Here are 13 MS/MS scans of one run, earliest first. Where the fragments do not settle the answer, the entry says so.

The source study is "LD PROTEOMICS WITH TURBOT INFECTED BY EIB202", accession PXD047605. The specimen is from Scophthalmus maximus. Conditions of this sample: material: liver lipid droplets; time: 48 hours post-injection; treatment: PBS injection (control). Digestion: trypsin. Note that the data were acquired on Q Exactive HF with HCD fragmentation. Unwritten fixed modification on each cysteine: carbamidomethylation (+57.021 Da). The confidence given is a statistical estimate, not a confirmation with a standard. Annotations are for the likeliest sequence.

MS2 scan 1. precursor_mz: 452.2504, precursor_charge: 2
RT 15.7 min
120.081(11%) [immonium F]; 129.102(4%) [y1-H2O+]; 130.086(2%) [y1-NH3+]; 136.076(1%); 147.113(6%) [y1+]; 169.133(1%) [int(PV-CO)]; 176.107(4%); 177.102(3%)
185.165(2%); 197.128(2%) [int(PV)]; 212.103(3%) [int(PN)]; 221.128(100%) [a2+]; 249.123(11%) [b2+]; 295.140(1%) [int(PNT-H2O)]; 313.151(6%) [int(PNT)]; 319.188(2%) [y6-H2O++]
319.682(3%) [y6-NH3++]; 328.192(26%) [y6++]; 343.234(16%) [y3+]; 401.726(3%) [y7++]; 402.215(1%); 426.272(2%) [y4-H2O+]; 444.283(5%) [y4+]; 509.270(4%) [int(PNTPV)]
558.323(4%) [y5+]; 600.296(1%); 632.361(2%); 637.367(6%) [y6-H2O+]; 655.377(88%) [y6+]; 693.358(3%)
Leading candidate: TFPNTPVK
Estimated confidence: very strong, 99%
Theoretical neutral mass: 902.4862 Da
Intensity explained: 95%
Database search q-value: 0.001
Termini: one end was not made by the enzyme

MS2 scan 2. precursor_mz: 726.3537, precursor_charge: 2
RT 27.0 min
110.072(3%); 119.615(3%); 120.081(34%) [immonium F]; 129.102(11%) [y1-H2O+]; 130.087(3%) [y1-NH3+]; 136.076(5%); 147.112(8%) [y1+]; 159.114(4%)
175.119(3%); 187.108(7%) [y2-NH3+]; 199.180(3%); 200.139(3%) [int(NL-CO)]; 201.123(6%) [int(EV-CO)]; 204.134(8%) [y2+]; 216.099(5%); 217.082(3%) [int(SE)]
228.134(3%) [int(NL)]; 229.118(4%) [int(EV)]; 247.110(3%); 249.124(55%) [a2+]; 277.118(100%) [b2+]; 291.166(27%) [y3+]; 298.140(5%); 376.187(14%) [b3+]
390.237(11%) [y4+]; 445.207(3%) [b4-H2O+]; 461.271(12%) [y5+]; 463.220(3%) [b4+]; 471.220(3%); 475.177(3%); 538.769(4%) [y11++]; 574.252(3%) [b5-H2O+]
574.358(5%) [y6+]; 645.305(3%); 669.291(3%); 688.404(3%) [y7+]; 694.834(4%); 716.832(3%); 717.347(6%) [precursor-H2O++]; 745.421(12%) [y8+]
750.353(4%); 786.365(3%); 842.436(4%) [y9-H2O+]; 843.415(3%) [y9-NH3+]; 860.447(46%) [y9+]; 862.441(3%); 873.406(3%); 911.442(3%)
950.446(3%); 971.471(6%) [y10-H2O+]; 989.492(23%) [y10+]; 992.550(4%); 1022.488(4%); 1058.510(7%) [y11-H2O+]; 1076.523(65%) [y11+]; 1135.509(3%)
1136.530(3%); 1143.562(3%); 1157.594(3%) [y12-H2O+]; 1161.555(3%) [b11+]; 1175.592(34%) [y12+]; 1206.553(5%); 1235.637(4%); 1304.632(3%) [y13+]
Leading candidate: FEVSEN(deam)GNLAVSGK
Estimated confidence: very strong, 99%
Theoretical neutral mass: 1450.6940 Da
Intensity explained: 85%
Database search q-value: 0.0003

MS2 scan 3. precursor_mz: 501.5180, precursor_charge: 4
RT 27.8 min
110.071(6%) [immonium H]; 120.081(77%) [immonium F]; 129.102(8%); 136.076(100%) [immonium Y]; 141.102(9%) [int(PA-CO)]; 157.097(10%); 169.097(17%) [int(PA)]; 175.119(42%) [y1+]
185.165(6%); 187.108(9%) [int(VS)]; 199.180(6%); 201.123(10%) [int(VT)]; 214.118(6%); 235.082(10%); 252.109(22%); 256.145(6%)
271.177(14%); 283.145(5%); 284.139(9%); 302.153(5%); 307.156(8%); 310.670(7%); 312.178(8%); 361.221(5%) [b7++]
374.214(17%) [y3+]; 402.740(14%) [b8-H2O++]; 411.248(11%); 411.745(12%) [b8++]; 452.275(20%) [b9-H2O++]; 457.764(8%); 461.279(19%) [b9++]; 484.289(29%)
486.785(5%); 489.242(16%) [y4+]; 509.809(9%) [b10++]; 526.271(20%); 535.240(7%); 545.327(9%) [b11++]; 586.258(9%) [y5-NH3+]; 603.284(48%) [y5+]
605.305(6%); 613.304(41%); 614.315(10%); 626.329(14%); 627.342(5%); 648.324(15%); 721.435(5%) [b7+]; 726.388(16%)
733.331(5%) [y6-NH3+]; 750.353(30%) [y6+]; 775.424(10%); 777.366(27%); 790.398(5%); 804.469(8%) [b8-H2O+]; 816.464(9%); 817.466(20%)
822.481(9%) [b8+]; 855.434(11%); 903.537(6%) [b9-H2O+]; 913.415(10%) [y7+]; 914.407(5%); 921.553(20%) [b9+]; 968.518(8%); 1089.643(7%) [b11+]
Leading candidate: KVSHAVVTVPAYFNDAQR isolated at M+1
Estimated confidence: very strong, 99%
Theoretical neutral mass: 2001.0432 Da
Intensity explained: 57%
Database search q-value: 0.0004

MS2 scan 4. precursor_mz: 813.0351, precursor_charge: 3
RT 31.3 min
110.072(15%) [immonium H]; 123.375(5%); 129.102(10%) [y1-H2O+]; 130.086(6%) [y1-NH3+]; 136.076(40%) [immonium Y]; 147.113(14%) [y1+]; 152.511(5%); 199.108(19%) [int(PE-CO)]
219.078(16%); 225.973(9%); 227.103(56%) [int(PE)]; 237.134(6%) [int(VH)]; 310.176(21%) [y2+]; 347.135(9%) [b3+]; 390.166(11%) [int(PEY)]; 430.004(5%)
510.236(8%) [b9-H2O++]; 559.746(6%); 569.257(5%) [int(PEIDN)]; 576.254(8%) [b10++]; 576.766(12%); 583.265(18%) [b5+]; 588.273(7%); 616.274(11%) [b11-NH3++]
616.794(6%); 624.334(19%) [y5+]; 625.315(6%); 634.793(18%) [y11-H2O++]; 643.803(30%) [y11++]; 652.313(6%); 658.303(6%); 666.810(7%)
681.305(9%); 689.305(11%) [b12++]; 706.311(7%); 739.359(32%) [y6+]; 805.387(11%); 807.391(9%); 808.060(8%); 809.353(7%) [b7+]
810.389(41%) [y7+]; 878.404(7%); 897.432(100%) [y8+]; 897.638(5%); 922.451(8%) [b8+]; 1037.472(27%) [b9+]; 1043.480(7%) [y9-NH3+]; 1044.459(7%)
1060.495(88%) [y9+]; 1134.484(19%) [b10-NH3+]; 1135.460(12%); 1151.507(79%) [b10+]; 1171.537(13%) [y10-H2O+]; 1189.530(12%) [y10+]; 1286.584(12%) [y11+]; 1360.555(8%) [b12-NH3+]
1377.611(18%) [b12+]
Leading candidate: GAW(diox)VHPEIDNPEYSADSNIYK
Estimated confidence: strong, 85%
Theoretical neutral mass: 2436.0870 Da
Intensity explained: 82%
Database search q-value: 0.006

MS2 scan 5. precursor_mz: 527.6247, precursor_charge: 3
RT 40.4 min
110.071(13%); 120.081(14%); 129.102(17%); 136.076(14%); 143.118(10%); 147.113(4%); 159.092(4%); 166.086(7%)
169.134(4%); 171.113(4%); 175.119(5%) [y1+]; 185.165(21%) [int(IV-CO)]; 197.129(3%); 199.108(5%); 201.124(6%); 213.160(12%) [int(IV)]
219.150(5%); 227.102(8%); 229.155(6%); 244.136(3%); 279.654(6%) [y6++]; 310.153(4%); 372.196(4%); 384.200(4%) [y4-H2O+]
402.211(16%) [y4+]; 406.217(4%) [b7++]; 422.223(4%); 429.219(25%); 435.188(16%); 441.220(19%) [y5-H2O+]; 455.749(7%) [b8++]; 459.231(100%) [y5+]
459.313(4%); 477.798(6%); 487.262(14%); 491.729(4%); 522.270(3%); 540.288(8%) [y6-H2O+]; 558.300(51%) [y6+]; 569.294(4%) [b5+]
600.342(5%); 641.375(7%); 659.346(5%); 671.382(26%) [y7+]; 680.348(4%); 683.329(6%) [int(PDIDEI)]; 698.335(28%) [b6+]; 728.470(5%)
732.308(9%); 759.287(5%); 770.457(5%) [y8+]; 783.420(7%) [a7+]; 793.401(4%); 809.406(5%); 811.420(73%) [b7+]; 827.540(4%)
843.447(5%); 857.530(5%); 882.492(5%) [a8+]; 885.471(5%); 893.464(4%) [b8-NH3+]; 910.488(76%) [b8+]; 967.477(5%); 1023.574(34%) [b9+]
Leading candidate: KPDIDEIVLVGGST(-h2o)R
Estimated confidence: weak, 55%
Competing matches: KPDIDEIVLVGGS(-h2o)TR, very weak, 35%
The fragments leave the site open.

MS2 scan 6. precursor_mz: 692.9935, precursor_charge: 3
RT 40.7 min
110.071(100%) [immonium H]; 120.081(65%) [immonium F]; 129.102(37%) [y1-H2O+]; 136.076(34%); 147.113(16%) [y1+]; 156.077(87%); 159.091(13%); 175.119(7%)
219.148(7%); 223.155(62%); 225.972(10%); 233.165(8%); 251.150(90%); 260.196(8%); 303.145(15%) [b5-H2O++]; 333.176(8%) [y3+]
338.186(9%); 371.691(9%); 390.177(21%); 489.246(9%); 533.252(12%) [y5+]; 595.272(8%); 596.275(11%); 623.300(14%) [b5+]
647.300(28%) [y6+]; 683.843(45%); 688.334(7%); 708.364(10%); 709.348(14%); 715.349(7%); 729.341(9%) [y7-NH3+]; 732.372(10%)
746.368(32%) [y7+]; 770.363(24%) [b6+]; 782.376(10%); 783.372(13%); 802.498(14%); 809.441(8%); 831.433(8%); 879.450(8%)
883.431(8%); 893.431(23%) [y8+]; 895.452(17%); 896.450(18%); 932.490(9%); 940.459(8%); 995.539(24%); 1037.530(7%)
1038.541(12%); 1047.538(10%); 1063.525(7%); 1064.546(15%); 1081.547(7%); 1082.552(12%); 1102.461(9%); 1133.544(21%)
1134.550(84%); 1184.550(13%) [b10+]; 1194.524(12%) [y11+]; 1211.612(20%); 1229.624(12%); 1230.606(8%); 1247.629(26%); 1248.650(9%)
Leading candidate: M(ox)PHQLFIN(deam)GEFVNAEGEK
Estimated confidence: strong, 85%
Competing matches: MP(ox)HQLFIN(deam)GEFVNAEGEK, very weak, 10%
The fragments leave the site open.
Theoretical neutral mass: 2075.9622 Da
Intensity explained: 31%
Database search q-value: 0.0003

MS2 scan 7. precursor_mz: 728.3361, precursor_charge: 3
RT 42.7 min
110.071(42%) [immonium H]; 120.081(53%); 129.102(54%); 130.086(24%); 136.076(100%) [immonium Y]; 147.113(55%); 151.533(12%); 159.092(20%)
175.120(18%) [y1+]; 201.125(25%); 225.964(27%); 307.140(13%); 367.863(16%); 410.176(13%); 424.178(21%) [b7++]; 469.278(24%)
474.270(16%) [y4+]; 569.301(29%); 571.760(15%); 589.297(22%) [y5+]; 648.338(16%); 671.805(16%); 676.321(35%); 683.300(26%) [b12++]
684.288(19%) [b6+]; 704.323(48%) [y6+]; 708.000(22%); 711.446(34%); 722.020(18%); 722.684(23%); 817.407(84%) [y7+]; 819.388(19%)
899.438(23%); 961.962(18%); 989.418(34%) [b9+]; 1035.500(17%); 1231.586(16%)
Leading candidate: M(ox)HGVDQYAAYNVLDDGELR isolated at M+1
Estimated confidence: strong, 90%
Theoretical neutral mass: 2180.9797 Da
Intensity explained: 40%
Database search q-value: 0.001

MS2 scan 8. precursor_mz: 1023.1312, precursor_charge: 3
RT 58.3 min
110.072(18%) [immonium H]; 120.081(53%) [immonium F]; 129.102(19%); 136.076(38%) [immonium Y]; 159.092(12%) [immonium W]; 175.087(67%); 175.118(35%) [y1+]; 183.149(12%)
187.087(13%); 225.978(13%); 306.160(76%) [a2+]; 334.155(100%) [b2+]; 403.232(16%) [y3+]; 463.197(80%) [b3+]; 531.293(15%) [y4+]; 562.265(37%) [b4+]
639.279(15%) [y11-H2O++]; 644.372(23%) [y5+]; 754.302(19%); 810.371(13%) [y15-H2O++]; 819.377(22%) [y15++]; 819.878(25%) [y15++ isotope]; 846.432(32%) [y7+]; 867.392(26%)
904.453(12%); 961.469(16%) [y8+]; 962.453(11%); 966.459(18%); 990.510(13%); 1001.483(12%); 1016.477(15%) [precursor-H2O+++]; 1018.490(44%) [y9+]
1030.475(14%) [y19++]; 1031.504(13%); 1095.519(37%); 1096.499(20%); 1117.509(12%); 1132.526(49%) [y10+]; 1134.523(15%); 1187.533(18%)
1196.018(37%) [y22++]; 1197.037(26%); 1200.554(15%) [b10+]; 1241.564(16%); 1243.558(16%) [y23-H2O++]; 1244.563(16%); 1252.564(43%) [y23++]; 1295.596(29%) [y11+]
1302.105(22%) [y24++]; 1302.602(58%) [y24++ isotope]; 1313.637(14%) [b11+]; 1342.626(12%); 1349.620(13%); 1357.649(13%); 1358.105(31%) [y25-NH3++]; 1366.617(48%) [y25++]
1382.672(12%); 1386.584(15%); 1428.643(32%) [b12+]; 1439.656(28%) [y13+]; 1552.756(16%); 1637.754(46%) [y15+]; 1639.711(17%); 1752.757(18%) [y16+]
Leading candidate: FWEVISDEHGIDPTGSYNGDSDLQLDR isolated at M+2
Estimated confidence: very strong, 99%
Theoretical neutral mass: 3064.3686 Da
Intensity explained: 70%
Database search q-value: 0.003

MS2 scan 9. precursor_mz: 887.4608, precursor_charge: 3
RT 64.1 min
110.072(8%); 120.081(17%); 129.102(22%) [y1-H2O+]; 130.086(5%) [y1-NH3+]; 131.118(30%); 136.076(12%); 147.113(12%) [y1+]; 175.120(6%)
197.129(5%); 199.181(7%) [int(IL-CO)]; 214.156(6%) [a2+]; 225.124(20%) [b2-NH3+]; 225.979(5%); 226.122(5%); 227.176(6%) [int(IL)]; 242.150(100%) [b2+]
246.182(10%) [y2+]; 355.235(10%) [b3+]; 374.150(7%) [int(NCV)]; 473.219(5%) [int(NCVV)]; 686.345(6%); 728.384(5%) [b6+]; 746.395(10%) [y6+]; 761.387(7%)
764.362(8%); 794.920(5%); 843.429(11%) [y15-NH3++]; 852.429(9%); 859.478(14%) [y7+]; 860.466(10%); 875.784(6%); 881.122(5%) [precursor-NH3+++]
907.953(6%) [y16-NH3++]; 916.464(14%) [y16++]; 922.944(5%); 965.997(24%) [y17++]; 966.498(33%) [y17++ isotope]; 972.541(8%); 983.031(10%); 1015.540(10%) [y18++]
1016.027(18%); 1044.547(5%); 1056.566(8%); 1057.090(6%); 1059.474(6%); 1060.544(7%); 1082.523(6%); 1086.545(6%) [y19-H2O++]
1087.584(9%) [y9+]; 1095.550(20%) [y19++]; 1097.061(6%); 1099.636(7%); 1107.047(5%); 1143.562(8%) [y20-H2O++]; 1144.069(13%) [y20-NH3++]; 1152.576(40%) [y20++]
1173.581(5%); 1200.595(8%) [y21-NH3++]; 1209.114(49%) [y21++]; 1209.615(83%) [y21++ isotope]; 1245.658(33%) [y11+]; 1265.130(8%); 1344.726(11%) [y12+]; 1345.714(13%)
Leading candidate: LQINCVVEDDKVGTDILEEEIVK isolated at M+2
Estimated confidence: very strong, 99%
Theoretical neutral mass: 2657.3470 Da
Intensity explained: 70%
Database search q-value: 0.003

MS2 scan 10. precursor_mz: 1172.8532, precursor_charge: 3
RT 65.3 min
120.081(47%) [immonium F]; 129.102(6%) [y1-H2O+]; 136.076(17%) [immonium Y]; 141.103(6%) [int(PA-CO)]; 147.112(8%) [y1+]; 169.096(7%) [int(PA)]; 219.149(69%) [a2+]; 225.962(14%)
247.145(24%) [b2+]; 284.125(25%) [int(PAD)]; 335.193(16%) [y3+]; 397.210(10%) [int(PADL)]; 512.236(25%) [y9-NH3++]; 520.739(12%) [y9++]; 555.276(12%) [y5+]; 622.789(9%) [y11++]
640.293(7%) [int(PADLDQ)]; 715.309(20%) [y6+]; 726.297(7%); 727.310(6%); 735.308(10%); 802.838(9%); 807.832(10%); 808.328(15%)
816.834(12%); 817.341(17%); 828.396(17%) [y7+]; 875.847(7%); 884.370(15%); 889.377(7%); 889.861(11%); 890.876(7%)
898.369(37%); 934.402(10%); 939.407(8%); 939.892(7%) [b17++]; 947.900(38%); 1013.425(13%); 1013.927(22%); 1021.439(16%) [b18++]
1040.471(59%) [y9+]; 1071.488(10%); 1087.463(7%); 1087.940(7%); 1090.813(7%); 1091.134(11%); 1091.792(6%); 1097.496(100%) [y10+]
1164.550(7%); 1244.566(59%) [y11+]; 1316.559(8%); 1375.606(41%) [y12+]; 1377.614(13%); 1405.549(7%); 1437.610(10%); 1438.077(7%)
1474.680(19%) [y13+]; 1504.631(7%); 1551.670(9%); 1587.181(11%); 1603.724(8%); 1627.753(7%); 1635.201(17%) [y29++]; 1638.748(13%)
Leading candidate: VFPADLDQANM(ox)HGESSYYVMFGPDICGYSTK isolated at M+1
Estimated confidence: strong, 85%
Theoretical neutral mass: 3514.5156 Da
Intensity explained: 60%
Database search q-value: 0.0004

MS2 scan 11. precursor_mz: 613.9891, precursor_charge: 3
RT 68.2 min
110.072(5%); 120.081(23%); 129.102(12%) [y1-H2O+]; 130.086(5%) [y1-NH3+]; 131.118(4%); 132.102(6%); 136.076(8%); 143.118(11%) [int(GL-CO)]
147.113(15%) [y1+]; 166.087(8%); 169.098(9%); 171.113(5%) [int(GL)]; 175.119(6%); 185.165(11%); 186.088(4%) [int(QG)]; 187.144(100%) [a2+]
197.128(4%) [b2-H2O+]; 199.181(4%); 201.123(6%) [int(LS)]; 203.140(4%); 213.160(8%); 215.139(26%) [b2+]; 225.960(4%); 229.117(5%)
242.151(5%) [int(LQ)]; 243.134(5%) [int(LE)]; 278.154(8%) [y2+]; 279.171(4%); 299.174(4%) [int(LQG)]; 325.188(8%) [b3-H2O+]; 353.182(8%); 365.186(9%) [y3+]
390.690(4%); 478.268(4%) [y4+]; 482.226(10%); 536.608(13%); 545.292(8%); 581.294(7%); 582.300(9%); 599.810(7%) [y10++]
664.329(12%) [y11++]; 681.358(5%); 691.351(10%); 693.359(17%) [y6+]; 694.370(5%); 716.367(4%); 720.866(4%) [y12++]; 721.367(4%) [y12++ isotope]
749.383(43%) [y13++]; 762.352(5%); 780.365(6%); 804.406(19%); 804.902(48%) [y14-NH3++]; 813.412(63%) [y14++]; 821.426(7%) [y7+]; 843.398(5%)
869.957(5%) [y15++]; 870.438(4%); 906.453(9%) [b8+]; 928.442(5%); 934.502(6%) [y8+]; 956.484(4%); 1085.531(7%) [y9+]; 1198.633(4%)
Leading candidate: TLQGLEIELQSQLSMK with a sodium ion in place of a proton (+21.982 Da); the site is not settled
Estimated confidence: strong, 85%

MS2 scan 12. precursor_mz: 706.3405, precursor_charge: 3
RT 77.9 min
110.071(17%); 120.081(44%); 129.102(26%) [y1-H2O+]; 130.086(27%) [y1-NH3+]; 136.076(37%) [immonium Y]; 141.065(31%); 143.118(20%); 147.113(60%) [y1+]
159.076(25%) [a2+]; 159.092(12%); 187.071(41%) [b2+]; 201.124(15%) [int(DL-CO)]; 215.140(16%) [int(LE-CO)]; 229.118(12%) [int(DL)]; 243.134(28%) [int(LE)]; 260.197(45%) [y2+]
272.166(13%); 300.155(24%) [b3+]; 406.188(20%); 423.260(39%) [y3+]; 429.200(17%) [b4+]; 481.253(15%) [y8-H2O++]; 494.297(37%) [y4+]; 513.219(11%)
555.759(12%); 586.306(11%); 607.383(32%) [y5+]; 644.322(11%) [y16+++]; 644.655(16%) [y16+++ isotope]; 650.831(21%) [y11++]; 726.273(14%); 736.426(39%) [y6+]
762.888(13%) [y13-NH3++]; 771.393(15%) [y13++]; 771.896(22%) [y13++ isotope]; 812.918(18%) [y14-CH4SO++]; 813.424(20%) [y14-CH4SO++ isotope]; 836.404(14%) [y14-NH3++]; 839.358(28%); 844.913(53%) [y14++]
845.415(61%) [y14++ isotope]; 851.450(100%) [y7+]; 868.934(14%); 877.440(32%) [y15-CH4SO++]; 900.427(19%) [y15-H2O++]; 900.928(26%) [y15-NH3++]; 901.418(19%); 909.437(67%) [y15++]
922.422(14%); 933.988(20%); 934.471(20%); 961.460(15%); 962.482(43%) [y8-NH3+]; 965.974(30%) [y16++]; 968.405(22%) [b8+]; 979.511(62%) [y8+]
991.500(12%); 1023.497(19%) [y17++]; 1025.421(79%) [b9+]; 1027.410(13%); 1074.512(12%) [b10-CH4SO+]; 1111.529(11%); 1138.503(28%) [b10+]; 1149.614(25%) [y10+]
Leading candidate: ADLEM(ox)QIEGLQDELAYLK plus a sodium ion in place of a proton (+21.982 Da), site not determined
Estimated confidence: strong, 90%

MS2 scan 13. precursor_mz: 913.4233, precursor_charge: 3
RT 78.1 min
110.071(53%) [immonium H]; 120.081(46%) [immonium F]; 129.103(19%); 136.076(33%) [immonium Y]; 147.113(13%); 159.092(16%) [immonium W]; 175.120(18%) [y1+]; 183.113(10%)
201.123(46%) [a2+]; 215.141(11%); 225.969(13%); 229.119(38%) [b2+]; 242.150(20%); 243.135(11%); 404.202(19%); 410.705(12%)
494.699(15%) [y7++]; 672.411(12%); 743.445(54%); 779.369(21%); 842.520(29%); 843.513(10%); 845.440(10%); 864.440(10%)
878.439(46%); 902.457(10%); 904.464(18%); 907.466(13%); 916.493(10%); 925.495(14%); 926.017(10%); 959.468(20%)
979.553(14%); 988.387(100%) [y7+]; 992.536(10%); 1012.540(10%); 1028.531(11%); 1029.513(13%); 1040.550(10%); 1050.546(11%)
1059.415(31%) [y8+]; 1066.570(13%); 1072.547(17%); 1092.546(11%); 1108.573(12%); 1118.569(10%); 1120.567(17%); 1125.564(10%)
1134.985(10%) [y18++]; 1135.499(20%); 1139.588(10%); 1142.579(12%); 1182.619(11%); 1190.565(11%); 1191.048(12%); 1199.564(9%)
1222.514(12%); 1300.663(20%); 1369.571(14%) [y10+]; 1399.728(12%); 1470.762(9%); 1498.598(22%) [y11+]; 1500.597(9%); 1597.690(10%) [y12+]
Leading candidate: EVIQSDGLWLVEFYAPW(ox)CGHCR
Estimated confidence: very weak, 20%
Competing matches: EVIQSDGLWLVEFYAP(ox)WCGHCR, very weak, 15%
The fragments leave the site open.